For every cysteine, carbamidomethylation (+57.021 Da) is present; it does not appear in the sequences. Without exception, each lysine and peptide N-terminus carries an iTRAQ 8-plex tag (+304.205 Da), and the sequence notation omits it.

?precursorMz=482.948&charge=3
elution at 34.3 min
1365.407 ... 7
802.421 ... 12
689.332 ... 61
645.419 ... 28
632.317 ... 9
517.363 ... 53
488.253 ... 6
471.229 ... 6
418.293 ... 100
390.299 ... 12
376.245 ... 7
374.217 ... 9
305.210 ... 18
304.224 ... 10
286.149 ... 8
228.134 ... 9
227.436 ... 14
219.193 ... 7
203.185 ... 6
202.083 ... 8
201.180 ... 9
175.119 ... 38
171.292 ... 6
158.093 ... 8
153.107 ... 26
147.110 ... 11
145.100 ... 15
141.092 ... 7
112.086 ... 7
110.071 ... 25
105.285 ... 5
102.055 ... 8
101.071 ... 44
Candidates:
1) LVQIGGSNAQR (0.99)
PTMs: only the fixed ones
Formula: C54[13C]7H107N20[15N]O19
Backbone bonds with an ion: 8 of 10
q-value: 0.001
Precursor neutral mass: 1445.822 Da
Order not fixed by the main ion series: G6-S7, A9-Q10
Identified fragments:
101.07	Imm-Q
112.09	Imm-R-NH3
158.09	y1-NH3
175.12	y1
202.08	int(SN)
228.13	int(VQ)
286.15	y2-NH3
305.21	intact tag
374.22	y3
390.30	a1
418.29	b1
471.23	y4-NH3
488.25	y4
517.36	b2
632.32	y6
645.42	b3
689.33	y7
802.42	y8

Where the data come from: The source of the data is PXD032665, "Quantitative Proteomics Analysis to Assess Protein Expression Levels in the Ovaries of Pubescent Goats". Organism(s): Capra hircus. The sample: strain: Anhui white goat; material: ovary; itraq mix: prepubertal and pubertal ovaries. The digesting enzyme was trypsin. Instrument used: Q Exactive HF.